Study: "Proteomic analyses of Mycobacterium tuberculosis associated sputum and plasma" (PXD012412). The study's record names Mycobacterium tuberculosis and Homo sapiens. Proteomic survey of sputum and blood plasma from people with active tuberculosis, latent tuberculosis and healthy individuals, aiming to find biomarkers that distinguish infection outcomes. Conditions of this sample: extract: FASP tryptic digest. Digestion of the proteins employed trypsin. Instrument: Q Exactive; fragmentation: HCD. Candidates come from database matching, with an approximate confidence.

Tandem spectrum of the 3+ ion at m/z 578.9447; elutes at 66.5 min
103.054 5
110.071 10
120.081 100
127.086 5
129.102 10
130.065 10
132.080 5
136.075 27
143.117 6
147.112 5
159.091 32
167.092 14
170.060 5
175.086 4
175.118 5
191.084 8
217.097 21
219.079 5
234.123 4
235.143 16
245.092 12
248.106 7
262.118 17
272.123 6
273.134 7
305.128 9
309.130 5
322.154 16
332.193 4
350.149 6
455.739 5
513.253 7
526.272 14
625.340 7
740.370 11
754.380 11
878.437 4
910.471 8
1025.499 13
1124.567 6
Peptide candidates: {"FNWYVDGVEVH(+57.02)NAK": "strong"}
PTMs: carbamidomethylation on H11; Chemical formula: C80H111N21O23; Calculated mass: 1733.8162 Da; Precursor mass error: -2.2 ppm; Backbone bonds with an ion: 9 of 13; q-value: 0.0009; Neutral mass: 1733.812 Da
Peak annotations: [(110.071, "imm H"), (120.081, "imm F"), (129.102, "y1-18"), (136.075, "imm Y"), (147.112, "y1"), (159.091, "imm W"), (234.123, "a2"), (245.092, "b2-17"), (262.118, "b2"), (272.123, "internal-VDG"), (309.130, "internal-H(+57.02)N"), (322.154, "internal-WY-28"), (332.193, "y3"), (350.149, "internal-WY"), (455.739, "y8^2+"), (513.253, "y9^2+"), (526.272, "y4"), (625.340, "y5"), (754.380, "y6"), (910.471, "y8"), (1025.499, "y9"), (1124.567, "y10")]